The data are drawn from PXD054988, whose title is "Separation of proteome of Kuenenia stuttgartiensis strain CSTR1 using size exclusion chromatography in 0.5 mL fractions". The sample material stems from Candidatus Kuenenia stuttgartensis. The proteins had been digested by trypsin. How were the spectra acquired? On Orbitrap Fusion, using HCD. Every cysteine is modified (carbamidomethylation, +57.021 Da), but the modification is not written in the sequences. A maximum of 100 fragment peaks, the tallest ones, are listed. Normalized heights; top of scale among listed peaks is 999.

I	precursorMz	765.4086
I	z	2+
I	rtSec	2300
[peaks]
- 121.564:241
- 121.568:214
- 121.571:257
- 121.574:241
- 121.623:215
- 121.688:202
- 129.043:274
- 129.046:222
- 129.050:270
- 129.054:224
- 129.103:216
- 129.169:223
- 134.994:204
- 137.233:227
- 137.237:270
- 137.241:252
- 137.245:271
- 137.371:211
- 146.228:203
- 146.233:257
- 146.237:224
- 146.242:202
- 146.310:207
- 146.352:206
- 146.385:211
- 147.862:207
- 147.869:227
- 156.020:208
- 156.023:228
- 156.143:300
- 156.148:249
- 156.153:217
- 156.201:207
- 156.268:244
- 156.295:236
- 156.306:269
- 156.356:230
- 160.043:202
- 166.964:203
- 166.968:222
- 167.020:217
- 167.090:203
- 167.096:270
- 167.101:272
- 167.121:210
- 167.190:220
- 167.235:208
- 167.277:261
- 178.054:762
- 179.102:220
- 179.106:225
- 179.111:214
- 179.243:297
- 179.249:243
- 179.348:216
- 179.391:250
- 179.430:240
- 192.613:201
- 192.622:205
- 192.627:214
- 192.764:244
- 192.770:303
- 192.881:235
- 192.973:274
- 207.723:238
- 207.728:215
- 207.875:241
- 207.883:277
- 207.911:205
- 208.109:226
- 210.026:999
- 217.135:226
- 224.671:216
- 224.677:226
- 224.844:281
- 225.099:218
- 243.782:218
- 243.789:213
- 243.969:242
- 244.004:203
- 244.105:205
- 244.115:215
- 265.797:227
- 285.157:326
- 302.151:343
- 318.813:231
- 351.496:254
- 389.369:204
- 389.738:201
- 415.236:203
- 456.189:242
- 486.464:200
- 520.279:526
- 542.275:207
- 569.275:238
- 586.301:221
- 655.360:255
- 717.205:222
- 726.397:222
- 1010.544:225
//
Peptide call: VGQWAIAIGNPFGLS
ID confidence: medium, 70%
Competing matches: none in contention
Neutral mass: 1528.803 Da
Annotated peaks: [(520.28, "y5"), (285.16, "b3"), (655.36, "b6"), (1010.54, "b10"), (726.40, "b7"), (129.10, "a2"), (542.28, "b5")]